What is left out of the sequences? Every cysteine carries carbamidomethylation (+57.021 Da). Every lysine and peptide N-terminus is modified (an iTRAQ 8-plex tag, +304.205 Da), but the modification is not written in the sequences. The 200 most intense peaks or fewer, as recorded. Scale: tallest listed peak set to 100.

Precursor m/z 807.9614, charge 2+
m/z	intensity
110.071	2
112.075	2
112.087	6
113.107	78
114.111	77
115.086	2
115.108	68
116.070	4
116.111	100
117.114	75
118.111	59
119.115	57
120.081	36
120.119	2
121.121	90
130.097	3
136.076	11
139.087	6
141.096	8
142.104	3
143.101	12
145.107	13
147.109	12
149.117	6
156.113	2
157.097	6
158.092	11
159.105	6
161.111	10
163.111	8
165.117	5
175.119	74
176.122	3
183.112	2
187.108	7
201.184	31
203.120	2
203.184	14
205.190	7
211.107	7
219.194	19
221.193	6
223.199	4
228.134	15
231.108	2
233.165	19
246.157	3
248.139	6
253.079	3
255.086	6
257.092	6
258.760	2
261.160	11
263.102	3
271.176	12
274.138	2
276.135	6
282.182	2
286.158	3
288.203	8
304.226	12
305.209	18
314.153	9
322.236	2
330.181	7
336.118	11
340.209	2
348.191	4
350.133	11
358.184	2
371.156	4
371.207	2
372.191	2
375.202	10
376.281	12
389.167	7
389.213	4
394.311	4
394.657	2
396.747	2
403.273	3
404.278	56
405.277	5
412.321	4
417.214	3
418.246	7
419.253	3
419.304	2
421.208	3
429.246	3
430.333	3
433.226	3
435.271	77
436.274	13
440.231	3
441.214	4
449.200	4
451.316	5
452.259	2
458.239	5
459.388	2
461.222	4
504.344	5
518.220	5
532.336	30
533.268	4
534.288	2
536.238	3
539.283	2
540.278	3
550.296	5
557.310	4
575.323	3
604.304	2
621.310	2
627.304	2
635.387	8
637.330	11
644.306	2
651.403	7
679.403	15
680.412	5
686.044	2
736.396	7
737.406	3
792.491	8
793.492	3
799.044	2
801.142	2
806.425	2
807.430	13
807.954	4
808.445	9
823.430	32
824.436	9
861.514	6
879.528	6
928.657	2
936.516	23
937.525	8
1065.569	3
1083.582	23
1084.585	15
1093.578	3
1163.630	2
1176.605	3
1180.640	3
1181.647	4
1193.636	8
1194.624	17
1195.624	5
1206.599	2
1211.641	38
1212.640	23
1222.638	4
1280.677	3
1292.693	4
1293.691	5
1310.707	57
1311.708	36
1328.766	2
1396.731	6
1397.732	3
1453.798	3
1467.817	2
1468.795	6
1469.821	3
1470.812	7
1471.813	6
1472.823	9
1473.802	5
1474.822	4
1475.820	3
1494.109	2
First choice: VQFISVSDFIR (confident)
Theoretical neutral mass: 1613.9084 Da
Matched intensity: 70%
Backbone bonds with an ion: 10 of 10
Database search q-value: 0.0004
Protein match: Uncharacterized protein (PHATRDRAFT_48121, B7G621)
Species: Phaeodactylum tricornutum
Residues the ladder does not order: none
Fragment ions: 112.087 [R-NH3 immonium], 113.107 [reporter], 114.111 [reporter], 115.108 [reporter], 116.111 [reporter], 117.114 [reporter], 118.111 [reporter], 119.115 [reporter], 120.119 [reporter], 121.121 [reporter], 158.092 [y1-NH3], 175.119 [y1], 176.122 [y1 isotope], 187.108 [int SV], 233.165 [int FI-CO], 248.139 [int QF-CO], 261.160 [int FI], 263.102 [int DF], 271.176 [y2-NH3], 274.138 [int SVS], 276.135 [int QF], 288.203 [y2], 330.181 [int FIS-H2O], 348.191 [int FIS], 350.133 [int SDF], 376.281 [a1], 389.167 [int SVSD], 404.278 [b1], 418.246 [y3-NH3], 419.253 [y3-NH3 isotope], 435.271 [y3], 436.274 [y3 isotope], 449.200 [int VSDF], 504.344 [a2], 532.336 [b2], 533.268 [y4-NH3], 550.296 [y4], 637.330 [y5], 679.403 [b3], 680.412 [b3 isotope], 736.396 [y6], 737.406 [y6 isotope], 792.491 [b4], 793.492 [b4 isotope], 823.430 [y7], 824.436 [y7 isotope], 861.514 [b5-H2O], 879.528 [b5], 936.516 [y8], 937.525 [y8 isotope], 1065.569 [y9-H2O], 1083.582 [y9], 1084.585 [y9 isotope], 1163.630 [b8-NH3], 1180.640 [b8], 1181.647 [b8 isotope], 1193.636 [y10-H2O], 1194.624 [y10-NH3], 1195.624 [y10-NH3 isotope], 1211.641 [y10], 1212.640 [y10 isotope], 1310.707 [b9-NH3], 1311.708 [b9-NH3 isotope]

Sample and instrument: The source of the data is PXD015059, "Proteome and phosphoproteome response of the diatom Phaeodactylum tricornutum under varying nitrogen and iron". Sample organism: Phaeodactylum tricornutum. The sample: material: cells. The digesting enzyme was trypsin. MS/MS acquired on LTQ Orbitrap Velos.